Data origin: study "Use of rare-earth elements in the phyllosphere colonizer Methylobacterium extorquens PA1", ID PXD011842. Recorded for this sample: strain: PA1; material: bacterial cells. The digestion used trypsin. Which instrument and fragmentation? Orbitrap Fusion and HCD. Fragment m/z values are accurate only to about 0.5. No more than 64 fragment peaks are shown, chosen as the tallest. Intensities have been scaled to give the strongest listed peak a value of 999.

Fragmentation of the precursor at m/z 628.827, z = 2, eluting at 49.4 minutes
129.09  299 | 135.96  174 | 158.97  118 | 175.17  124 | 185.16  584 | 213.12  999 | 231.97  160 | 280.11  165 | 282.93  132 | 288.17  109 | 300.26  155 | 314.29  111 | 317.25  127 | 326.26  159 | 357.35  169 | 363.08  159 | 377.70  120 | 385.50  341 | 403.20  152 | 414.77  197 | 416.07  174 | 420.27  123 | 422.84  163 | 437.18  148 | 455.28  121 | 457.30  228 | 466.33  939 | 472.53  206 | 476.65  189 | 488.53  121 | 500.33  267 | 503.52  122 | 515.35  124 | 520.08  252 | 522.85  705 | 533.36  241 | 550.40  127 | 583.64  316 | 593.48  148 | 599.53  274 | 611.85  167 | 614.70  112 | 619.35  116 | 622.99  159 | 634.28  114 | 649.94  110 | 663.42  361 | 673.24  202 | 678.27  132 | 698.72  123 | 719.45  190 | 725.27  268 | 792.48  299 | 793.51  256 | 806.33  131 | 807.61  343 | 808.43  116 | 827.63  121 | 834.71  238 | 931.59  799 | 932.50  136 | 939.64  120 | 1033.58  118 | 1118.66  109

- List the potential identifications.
  LVLPDDATAEGR - high

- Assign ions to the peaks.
  b2	213.12
y9 2+	466.33
y9	931.59
y10 2+	522.85
a2	185.16
b8-H2O	807.61
y5	533.36
y7	719.45
b3	326.26
y9 isotope	932.50
y5-H2O	515.35
y1	175.17
b8-H2O isotope	808.43

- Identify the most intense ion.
  The annotation at m/z 213.12 is b2, which stands for the first 2 residues (LV), charge 1+.

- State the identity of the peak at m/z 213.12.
  The ion observed at m/z 213.12 is b2. It represents the first 2 residues (LV), charge 1+.